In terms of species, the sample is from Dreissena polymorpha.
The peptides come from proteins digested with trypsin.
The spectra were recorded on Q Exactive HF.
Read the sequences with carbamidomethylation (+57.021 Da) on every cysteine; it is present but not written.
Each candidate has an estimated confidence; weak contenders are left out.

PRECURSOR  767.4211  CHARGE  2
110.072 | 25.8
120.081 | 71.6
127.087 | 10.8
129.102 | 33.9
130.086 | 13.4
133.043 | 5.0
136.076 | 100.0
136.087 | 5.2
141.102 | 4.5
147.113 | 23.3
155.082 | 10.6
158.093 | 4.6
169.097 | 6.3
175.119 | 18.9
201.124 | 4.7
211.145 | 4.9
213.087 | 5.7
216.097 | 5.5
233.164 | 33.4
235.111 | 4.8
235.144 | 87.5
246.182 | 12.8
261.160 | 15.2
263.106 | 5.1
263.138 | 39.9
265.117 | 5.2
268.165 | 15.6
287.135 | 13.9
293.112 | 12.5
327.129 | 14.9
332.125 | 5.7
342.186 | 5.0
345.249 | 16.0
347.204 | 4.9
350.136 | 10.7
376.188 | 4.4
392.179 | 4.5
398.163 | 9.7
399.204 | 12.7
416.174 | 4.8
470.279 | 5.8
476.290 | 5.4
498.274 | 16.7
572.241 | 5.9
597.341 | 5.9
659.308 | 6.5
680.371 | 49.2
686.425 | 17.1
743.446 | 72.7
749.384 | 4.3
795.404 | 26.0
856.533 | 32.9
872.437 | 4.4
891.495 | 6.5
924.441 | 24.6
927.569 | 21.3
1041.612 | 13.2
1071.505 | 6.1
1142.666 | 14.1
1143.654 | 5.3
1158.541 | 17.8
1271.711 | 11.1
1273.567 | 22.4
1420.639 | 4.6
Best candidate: VYETNAIGPLMVVK, confident, 99%
Modified residues: none | Chemical formula: C70H116N16O20S | Theoretical neutral mass: 1532.8273 Da | Mass error: +0.3 ppm | Intensity explained: 56% | Bonds covered: 11 of 13 | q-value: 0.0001 | Order taken from the database: V1-Y2, P9-L10
Ion assignments: 127.087 = internal-GP-CO | 129.102 = y1-H2O | 130.086 = y1-NH3 | 136.076 = Imm-Y | 147.113 = y1 | 155.082 = internal-GP | 211.145 = internal-PL | 216.097 = internal-TN | 235.144 = a2 | 246.182 = y2 | 263.138 = b2 | 265.117 = internal-YE-CO | 268.165 = internal-IGP | 287.135 = internal-TNA | 293.112 = internal-YE | 342.186 = internal-PLM | 345.249 = y3 | 392.179 = b3 | 399.204 = internal-GPLM | 476.290 = y4 | 686.425 = y6 | 743.446 = y7 | 856.533 = y8 | 927.569 = y9 | 1041.612 = y10 | 1142.666 = y11 | 1271.711 = y12
Probably mixed in: IFDSFEDGIYATR, 2+, precursor 767.36. Ions: 175.119 = y1 | 261.160 = b2 | 347.204 = y3 | 376.188 = b3 | 680.371 = y6 | 795.404 = y7 | 924.441 = y8 | 1071.505 = y9 | 1158.541 = y10 | 1273.567 = y11 | 1420.639 = y12